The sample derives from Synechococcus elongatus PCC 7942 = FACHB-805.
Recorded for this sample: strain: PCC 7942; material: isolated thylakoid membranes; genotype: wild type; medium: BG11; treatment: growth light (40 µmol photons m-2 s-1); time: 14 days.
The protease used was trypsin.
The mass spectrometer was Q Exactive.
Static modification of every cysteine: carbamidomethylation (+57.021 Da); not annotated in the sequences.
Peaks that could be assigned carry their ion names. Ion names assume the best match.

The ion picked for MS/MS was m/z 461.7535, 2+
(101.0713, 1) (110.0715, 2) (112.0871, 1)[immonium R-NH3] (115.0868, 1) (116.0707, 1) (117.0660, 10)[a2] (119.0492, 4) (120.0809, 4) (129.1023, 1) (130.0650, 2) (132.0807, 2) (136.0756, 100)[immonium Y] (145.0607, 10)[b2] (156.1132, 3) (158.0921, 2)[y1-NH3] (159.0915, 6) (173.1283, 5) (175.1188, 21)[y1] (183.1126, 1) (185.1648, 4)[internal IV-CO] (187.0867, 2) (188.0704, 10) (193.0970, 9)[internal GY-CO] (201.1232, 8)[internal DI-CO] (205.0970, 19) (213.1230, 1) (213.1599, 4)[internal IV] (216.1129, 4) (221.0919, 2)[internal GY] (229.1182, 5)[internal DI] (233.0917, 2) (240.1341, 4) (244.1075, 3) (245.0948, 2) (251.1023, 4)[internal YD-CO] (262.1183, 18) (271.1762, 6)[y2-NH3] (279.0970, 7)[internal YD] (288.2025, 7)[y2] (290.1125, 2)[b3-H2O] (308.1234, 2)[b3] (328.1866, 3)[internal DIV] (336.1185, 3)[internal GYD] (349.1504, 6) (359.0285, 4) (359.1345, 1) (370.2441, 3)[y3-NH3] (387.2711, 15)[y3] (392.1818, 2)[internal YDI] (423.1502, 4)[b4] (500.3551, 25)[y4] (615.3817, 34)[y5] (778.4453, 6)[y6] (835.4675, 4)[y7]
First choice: SGYDIVIR
Confidence: high
Modified residues: none; Theoretical neutral mass: 921.4920 Da; Bond coverage: 7 of 7; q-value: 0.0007; Source protein: Cytochrome f (petA, Q31NV8); Precursor neutral mass: 921.492 Da; Cleavage: one end was not made by the enzyme; Stretches of unproven order: none